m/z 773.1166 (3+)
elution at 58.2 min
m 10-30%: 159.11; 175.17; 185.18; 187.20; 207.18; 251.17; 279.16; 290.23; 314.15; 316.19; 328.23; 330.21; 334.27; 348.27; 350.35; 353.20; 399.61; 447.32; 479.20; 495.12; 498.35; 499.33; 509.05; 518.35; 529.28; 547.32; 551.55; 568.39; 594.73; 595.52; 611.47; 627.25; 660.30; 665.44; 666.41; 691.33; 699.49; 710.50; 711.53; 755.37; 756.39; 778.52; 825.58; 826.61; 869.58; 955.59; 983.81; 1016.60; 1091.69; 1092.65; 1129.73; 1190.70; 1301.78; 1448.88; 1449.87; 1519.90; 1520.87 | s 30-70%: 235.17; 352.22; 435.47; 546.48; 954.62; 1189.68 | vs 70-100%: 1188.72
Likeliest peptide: TLHPLHVAFIPHEDVLPILR
Assignment confidence: 0.99
Also possible: n/a
Modified residues: none
Elemental formula: C110H173N29O26
Theoretical neutral mass: 2316.3107 Da
Precursor error: +7.5 ppm
Matched intensity: 59%
Bonds covered: 13 of 19
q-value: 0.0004
Source protein: Aldehyde dehydrogenase domain-containing protein (Tb08.6H23.40, Q57U66)
Taxon: Trypanosoma brucei
Marked peaks:
mz,ion
175.17,y1
498.35,y4
611.47,y5
710.50,y6
825.58,y7
954.62,y8
1091.69,y9
546.48,y9^2
1188.72,y10
1301.78,y11
1448.88,y12
1519.90,y13
983.81,y17^2
352.22,b3
699.49,b6
350.35,b6^2
869.58,b8
435.47,b8^2
1016.60,b9
509.05,b9^2
1129.73,b10
334.27,b3-H2O
187.20,a2
353.20,b3+i
711.53,y6+i
826.61,y7+i
955.59,y8+i
1092.65,y9+i
1189.68,y10+i
1449.87,y12+i
1520.87,y13+i

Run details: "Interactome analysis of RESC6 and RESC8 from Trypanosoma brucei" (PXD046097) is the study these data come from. Organism: Trypanosoma brucei. Sample conditions: strain: procyclic form 29-13; material: mitochondrial extract; extract: streptavidin pulldown of biotinylated proteins; genotype: RESC8-TurboID, RESC14 RNAi. Protease for the digest: trypsin. Setup: Orbitrap Fusion Lumos, HCD. Low-resolution MS/MS; allow 0.5 m/z on fragment masses.